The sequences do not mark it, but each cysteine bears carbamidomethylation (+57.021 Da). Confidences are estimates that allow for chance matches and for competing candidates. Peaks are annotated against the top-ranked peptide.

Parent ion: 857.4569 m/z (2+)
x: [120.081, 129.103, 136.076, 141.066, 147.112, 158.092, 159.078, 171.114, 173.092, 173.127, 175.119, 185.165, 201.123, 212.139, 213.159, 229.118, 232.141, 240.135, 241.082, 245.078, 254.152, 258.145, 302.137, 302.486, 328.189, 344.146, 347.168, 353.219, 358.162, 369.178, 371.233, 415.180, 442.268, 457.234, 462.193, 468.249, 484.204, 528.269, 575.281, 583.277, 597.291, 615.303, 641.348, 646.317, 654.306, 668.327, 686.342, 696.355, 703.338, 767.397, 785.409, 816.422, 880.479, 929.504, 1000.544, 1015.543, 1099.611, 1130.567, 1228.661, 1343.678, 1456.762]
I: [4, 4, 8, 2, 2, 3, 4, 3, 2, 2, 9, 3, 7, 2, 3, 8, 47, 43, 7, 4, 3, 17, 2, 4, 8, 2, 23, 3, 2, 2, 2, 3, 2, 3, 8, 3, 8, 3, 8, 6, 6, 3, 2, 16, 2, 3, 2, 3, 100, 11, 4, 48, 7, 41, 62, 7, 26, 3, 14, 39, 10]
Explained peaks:
y_1 175.119
y_2 232.141
y_3 347.168
y_4 462.193
y_5 575.281
y_6 646.317
y_7 703.338
y_8 816.422
y_9 929.504
y_10 1000.544
y_11 1099.611
y_12 1228.661
y_13 1343.678
y_14 1456.762
b_2 159.078
b_3 258.145
b_4 371.233
b_6 615.303
b_8 785.409
y_1-NH3 158.092
b_2-H2O 141.066
b_3-H2O 240.135
b_4-H2O 353.219
b_5-H2O 468.249
b_6-H2O 597.291
b_7-H2O 696.355
b_8-H2O 767.397
b_9-H2O 880.479
int. VA 171.114
int. TV-CO 173.127
int. VI-CO 185.165
int. TV 201.123
int. VI 213.159
int. ID 229.118
int. DE 245.078
int. VID 328.189
int. DEV 344.146
int. IDE 358.162
int. DEVA 415.180
int. VIDE 457.234
Rank 1: GTVIDEVALLGALDDGR
Confidence: very high, 99%
Not ruled out: none close
Mods: none | Chemical formula: C73H124N20O27 | Calculated mass: 1712.8945 Da | Precursor error: +2.8 ppm | Share of listed intensity explained: 88% | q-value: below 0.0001 | Precursor neutral mass: 1712.899 Da | Order not shown by the fragments: G1-T2

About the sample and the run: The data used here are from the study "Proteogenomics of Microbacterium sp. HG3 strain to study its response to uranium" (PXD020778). Organism(s): Microbacterium sp. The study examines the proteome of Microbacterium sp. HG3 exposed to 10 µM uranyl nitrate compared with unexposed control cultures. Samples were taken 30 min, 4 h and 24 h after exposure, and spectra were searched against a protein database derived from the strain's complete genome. Sample details: strain: HG3. The protease used was trypsin. Spectra were acquired on Q Exactive HF.